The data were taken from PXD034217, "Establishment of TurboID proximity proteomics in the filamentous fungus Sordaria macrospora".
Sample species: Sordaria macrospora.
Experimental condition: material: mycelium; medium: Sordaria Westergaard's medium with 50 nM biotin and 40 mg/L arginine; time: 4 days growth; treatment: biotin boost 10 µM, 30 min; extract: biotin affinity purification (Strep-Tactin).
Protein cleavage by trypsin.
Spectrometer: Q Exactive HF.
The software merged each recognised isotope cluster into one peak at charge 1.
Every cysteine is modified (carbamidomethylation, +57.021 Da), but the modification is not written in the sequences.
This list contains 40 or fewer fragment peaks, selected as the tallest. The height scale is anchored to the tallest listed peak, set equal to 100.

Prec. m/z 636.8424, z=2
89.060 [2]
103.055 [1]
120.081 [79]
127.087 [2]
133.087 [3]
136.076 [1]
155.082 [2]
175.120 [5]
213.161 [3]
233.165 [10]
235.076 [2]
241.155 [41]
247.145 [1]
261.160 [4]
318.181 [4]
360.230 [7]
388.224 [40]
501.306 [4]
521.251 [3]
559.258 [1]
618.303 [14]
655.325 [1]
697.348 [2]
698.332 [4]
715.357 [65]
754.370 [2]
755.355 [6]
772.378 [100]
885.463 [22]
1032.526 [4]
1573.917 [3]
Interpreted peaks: 175.120 (y1 +R), 521.251 (y5), 618.303 (y6 +P), 715.357 (y7 +P), 772.378 (y8 +G), 885.463 (y9 +I), 1032.526 (y10 +F), 241.155 (b2 +(fo)-IV), 388.224 (b3 +F), 501.306 (b4 +I), 697.348 (y7-H2O), 698.332 (y7-NH3), 754.370 (y8-H2O), 755.355 (y8-NH3), 213.161 (a2), 360.230 (a3), 127.087 (internal-GP-CO), 155.082 (internal-GP), 233.165 (internal-FI-CO), 247.145 (internal-VF), 261.160 (internal-FI), 318.181 (internal-FIG), 120.081 (immonium F)
Candidate: (fo)-IVFIGPPGSAMR [0.90]
Modifications: formylation on the N-terminus
Backbone bonds with an ion: 7 of 11
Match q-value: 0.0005
Source protein: Biotin carboxylase (SMACR_09567, A0A8S8ZG96)
Taxon: Sordaria macrospora